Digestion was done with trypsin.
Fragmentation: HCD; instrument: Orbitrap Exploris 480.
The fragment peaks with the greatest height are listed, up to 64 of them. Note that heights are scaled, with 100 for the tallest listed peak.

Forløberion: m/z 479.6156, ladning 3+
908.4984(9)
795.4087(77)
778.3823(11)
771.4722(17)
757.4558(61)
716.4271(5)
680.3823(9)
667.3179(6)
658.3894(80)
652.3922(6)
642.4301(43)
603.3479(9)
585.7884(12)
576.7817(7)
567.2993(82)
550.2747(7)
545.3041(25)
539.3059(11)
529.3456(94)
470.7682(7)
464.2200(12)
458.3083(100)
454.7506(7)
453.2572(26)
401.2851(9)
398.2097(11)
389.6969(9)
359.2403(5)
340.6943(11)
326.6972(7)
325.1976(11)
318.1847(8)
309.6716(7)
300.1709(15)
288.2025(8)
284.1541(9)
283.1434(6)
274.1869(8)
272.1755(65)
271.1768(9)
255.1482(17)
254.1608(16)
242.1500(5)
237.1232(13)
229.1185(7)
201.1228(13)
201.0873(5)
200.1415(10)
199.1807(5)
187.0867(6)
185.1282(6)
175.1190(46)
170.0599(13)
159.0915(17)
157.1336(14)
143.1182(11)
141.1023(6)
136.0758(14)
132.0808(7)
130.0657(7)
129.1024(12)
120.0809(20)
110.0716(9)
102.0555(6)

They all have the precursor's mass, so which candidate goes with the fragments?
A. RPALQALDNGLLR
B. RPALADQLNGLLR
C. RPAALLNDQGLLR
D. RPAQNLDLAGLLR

Chosen: D (RPAQNLDLAGLLR).

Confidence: 0.99
What each peak is: y4 (458.3083); y5 (529.3456); b5 (567.2993); b7 (795.4087); y7 (757.4558); y1 (175.1190); y6 (642.4301); b4 (453.2572); b2 (254.1608); int LA-CO (157.1336); int LD-CO (201.1228); b7-NH3 (778.3823); b3 (325.1976); b6^2+ (340.6943); b7^2+ (398.2097); a5 (539.3059); b6 (680.3823); b8 (908.4984); y3 (401.2851); b5^2+ (284.1541); b7-NH3^2+ (389.6969); y2-NH3 (271.1768); y2 (288.2025); b8^2+ (454.7506); int LD (229.1185); b5-NH3 (550.2747); int LA (185.1282); a6 (652.3922); int LAG (242.1500)
Further peaks fit a co-eluting peptide: WIIGELAR [z=2] - b2 (300.1709); y3 (359.2403); y5 (545.3041); y6 (658.3894); y7 (771.4722)